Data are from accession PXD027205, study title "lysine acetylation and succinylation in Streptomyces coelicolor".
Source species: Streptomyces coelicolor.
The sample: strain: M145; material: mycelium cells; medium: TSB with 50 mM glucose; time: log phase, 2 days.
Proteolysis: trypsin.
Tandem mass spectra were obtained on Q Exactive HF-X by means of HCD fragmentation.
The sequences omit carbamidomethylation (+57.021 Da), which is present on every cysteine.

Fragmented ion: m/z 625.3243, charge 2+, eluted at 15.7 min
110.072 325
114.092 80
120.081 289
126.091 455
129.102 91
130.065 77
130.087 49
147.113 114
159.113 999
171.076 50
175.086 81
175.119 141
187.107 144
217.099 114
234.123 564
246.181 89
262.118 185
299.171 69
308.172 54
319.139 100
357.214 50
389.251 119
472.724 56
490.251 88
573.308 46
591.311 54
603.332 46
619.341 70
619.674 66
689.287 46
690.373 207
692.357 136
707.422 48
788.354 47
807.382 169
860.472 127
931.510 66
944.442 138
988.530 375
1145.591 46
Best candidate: NFGAK[Acetyl]SIDEVK, 99%
Mods: acetylation on K5
Elemental formula: C55H88N14O19
Calculated monoisotopic mass: 1248.6350 Da
Precursor error: -0.8 ppm
Share of listed intensity explained: 49%
Bond coverage: 8 of 10
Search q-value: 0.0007
Species: Streptomyces coelicolor
Peak assignments:
y(1)+ 147.113
y(2)+ 246.181
y(4)+ 490.251
y(5)+ 603.332
y(6)+ 690.373
y(7)+ 860.472
y(8)+ 931.510
y(9)+ 988.530
b(2)+ 262.118
b(3)+ 319.139
y(1)-H2O+ 129.102
y(1)-NH3+ 130.087
y(3)-H2O+ 357.214
a(2)+ 234.123
internal-GAK[Acetyl] 299.171
Imm-F 120.081
Imm-K(ac)-NH3 126.091